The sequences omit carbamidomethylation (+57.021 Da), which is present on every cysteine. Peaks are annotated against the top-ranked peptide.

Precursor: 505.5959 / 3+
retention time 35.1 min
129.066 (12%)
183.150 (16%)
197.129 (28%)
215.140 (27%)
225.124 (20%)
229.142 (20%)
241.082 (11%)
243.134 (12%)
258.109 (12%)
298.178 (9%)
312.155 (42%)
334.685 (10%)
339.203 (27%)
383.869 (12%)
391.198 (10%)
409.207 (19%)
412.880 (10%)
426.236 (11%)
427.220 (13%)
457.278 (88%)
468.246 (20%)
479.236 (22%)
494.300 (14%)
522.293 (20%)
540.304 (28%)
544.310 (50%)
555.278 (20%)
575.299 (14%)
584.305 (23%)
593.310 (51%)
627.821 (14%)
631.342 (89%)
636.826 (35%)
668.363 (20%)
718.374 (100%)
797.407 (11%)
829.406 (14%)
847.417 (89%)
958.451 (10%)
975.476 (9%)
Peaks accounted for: 215.14 a2, 225.12 b2-H2O, 229.14 y5(2+), 243.13 b2, 258.11 int QE, 298.18 int LSP, 312.16 b3-H2O, 339.20 int PLQ, 409.21 b4-H2O, 426.24 int SPLQ, 427.22 b4, 457.28 y5, 468.25 int PLQE, 479.24 y10-H2O(2+), 522.29 b5-H2O, 540.30 b5, 544.31 y6, 555.28 int PLQES, 584.31 y12-H2O(2+), 593.31 y12(2+), 627.82 y13-H2O(2+), 631.34 y7, 636.83 y13(2+), 668.36 b6, 718.37 y8, 797.41 b7, 829.41 y9-H2O, 847.42 y9, 958.45 y10-NH3, 975.48 y10
Matches:
1. ELSPLQESSSPGGVK (0.99)
Molecular formula: C64H107N17O25 | Monoisotopic mass: 1513.7624 Da | Share of listed intensity explained: 87% | Bonds covered: 9 of 14 | From protein: Myosin light chain kinase 3 (MYLK3, Q32MK0) | Protein's organism: Homo sapiens | Order not fixed by the main ion series: E1-L2, P11-K15

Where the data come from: The sample was sourced from Homo sapiens. The digest was prepared with trypsin. Fragmentation method: HCD.